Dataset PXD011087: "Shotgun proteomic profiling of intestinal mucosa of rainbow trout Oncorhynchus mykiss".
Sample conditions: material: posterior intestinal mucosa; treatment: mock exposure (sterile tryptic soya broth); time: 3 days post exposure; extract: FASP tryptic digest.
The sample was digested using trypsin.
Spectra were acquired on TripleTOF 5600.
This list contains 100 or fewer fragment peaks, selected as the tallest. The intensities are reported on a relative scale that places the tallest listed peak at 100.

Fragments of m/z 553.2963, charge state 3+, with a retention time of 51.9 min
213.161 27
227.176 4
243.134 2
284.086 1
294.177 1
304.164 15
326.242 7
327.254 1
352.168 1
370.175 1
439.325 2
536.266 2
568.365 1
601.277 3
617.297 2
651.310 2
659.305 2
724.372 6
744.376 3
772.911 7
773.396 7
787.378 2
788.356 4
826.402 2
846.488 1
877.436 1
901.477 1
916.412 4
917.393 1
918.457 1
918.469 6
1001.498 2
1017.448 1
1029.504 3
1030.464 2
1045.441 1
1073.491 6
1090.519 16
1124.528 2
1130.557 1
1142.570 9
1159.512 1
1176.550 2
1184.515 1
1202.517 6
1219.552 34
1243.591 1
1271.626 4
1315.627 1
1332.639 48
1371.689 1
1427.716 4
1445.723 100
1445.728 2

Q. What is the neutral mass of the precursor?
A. 1656.867 Da, found by subtracting 1.00728 from the m/z and multiplying the difference by 3.

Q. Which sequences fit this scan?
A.
* LVILEGDLERSEER: 99%

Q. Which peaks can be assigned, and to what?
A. {"304.164": "y2 +ER", "918.469": "y7", "1090.519": "y9 +GD", "1219.552": "y10 +E", "1332.639": "y11 +L", "1445.723": "y12 +I", "772.911": "y13^2+ +V", "213.161": "b2 +LV", "326.242": "b3 +I", "439.325": "b4 +L", "568.365": "b5 +E", "659.305": "y5-NH3", "787.378": "y6-H2O", "788.356": "y6-NH3", "1073.491": "y9-NH3", "1202.517": "y10-NH3", "601.277": "y10-H2O^2+", "1315.627": "y11-NH3", "1427.716": "y12-H2O", "227.176": "IL internal", "243.134": "LE internal"}

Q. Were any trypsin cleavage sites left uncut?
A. Total missed: 1 (after R10).